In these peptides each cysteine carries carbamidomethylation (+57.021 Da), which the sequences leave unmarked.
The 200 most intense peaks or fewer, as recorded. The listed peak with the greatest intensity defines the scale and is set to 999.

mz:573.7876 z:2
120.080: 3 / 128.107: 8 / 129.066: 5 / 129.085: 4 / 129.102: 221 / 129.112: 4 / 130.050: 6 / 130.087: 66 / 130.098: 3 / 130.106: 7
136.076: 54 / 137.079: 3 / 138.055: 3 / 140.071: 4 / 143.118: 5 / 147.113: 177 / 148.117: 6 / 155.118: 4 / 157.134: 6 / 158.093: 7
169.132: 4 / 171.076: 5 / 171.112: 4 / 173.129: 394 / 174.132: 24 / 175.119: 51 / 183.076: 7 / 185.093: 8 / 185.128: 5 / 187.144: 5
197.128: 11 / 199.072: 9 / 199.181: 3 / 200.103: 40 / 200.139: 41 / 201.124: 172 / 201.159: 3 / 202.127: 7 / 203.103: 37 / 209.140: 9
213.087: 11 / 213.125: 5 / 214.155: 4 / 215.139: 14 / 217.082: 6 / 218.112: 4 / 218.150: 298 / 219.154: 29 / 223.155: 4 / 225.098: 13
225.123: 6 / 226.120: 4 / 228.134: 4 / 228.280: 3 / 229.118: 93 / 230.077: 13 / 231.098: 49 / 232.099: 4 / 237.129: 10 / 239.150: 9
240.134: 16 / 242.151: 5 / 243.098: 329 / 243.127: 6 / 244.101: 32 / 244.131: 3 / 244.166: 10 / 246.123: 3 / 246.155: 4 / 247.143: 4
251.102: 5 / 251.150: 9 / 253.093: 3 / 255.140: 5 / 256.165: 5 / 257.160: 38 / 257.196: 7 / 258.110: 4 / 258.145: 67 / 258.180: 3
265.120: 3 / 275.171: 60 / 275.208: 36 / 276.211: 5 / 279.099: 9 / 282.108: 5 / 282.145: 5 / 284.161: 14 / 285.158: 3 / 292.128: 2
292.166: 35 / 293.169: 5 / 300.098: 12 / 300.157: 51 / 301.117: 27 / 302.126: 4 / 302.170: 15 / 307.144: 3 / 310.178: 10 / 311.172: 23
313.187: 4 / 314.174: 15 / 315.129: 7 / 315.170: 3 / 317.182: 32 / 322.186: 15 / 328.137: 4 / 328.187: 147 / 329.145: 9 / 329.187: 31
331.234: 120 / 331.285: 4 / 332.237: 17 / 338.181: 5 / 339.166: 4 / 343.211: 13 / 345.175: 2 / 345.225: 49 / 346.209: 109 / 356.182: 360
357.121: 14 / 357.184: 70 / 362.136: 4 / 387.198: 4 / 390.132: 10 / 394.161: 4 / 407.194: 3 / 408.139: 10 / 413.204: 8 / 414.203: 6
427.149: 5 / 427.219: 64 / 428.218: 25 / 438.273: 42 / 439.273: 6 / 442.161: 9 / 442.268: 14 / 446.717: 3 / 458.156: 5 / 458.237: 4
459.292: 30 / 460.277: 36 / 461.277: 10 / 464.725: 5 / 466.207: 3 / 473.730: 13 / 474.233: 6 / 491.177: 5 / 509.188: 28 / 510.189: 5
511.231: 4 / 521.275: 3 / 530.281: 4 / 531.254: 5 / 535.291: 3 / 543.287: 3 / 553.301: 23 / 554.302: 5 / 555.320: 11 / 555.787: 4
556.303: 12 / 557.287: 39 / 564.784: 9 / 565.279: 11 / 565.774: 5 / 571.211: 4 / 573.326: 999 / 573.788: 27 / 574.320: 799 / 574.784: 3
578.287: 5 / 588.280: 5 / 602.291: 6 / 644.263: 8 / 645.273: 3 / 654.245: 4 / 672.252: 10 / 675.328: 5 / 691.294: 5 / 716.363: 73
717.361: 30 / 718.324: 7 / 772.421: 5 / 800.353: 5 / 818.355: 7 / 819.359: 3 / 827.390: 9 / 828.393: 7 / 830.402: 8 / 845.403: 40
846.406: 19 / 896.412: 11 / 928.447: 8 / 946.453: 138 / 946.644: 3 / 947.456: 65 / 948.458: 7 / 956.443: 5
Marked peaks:
129.102  y_1-H2O
130.087  y_1-NH3
136.076  imm(Y)
137.079  imm(Y) 13C
147.113  y_1
148.117  y_1 13C
173.129  a_2
174.132  a_2 13C
201.124  b_2
202.127  b_2 13C
257.196  y_2-H2O
258.180  y_2-NH3
275.208  y_2
276.211  y_2 13C
284.161  b_3-H2O
302.170  b_3
390.132  int EYD-H2O
394.161  int TEY
407.194  int DYK
408.139  int EYD
413.204  b_4-H2O
438.273  y_3
439.273  y_3 13C
442.161  int YDY
464.725  y_7-H2O 2+
473.730  y_7 2+
474.233  y_7 2+ 13C
509.188  int TEYD
510.189  int TEYD 13C
535.291  y_4-H2O
553.301  y_4
554.302  y_4 13C
564.784  p-H2O 2+
565.279  p-NH3 2+
573.788  p 2+
691.294  b_6-H2O
716.363  y_5
717.361  y_5 13C
827.390  y_6-H2O
828.393  y_6-H2O 13C
845.403  y_6
846.406  y_6 13C
928.447  y_7-H2O
946.453  y_7
947.456  y_7 13C
948.458  y_7 13C2
Match: SLTEYDYKK - 99%
Elemental formula: C52H79N11O18; Calculated monoisotopic mass: 1145.5605 Da; Intensity explained: 27%; Bonds covered: 7 of 8; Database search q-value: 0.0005; Neutral mass: 1145.561 Da

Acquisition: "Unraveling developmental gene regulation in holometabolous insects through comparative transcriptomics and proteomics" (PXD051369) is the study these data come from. The sample was taken from Bombyx mori. Recorded for this sample: material: whole animal; time: egg, freshly laid (white); stage: egg. Digest: trypsin. The spectra come from Orbitrap Exploris 480, and fragmentation was by HCD.